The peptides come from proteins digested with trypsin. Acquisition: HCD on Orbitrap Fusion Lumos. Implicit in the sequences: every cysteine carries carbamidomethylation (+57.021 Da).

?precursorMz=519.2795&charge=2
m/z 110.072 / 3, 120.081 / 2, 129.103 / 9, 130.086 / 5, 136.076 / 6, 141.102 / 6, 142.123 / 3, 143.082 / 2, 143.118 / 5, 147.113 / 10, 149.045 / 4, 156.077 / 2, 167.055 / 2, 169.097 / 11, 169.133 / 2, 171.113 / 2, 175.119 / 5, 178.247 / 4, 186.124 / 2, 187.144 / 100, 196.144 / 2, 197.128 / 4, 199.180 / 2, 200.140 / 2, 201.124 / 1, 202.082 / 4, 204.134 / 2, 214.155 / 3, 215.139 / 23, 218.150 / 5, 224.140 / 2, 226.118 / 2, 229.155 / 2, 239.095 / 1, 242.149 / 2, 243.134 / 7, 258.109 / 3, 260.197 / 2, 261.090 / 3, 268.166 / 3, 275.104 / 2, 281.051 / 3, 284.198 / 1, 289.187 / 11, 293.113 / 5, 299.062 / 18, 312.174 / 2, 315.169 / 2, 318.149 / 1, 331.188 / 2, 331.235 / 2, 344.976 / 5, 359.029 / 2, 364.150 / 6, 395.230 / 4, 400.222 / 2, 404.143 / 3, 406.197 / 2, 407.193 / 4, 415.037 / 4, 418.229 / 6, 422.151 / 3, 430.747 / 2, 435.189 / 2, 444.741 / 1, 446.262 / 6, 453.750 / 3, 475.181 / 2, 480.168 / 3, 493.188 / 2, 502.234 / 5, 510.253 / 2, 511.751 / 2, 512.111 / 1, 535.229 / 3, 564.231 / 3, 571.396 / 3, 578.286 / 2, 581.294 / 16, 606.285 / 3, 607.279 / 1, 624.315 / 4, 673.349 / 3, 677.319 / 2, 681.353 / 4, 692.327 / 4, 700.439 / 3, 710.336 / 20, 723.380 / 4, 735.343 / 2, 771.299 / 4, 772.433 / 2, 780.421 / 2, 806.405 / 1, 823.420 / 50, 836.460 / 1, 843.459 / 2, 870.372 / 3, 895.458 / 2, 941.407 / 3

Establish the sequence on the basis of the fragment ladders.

A neutral mass of 1036.544 Da follows from the precursor at m/z 519.2795 with charge 2+.

Here is the y series, read from the C-terminus and starting from water plus a proton (19.018):
y1 147.113: +128.095 = K
y2 218.150: +71.037 = A
y3 289.187: +71.037 = A
y4 418.229: +129.042 = E
y5 581.294: +163.065 = Y
y6 710.336: +129.042 = E
y7 823.420: +113.084 = L/I
The gap from the last y ion to the whole peptide (MH+) is 214.13, which corresponds to a gap consistent with L/I + T

So far the sequence reads [gap 214.13]LEYEAAK, with masses in place of the unread parts. Leu and Ile weigh the same, so both are written L.

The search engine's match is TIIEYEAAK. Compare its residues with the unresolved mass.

TI accounts for the 214.13 gap (calc. 214.132).
Total: 1036.544 Da calculated, 1036.544 Da from the precursor.

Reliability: 0.99
Annotation: 129.10 = y1-H2O; 130.09 = y1-NH3; 136.08 = imm. Y; 143.08 = int AA; 147.11 = y1; 187.14 = a2; 197.13 = b2-H2O; 200.14 = y2-H2O; 201.12 = y2-NH3; 215.14 = b2; 218.15 = y2; 243.13 = int IE; 275.10 = int EY-H2O; 289.19 = y3; 293.11 = int EY; 364.15 = int YEA; 400.22 = y4-H2O; 406.20 = int IEY; 418.23 = y4; 435.19 = int YEAA; 581.29 = y5; 692.33 = y6-H2O; 710.34 = y6; 823.42 = y7